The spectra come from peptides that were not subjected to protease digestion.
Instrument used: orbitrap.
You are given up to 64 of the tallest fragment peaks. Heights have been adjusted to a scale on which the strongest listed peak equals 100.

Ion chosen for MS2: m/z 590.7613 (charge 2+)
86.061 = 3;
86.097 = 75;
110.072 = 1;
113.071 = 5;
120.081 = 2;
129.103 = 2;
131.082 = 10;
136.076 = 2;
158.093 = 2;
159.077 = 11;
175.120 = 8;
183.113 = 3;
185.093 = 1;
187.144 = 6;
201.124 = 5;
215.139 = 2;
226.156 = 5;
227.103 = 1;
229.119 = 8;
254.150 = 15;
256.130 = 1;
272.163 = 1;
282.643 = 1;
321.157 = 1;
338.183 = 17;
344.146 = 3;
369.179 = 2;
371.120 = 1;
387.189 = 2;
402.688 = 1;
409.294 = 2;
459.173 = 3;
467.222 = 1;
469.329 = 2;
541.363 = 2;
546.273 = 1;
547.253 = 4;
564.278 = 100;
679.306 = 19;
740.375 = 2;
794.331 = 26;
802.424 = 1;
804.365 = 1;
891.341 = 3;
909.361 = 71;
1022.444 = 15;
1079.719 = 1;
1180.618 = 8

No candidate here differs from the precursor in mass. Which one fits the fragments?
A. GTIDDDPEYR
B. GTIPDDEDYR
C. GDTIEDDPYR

Chosen: A (GTIDDDPEYR). How many b and y ions match? 11 for A, 6 for B and 4 for C.

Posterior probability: 99%
Matched peaks: imm. L/I 86.097, a(2) 131.082, imm. Y 136.076, y(1)-NH3 158.093, b(2) 159.077, y(1) 175.120, int TI-CO 187.144, int ID-CO 201.124, int TI 215.139, int PE 227.103, int ID 229.119, b(3)-H2O 254.150, b(3) 272.163, y(2)-NH3 321.157, y(2) 338.183, int IDD 344.146, b(4)-H2O 369.179, b(4) 387.189, int IDDD 459.173, y(3) 467.222, y(4)-H2O 546.273, y(4)-NH3 547.253, y(4) 564.278, y(5) 679.306, y(6) 794.331, y(7)-H2O 891.341, y(7) 909.361, y(8) 1022.444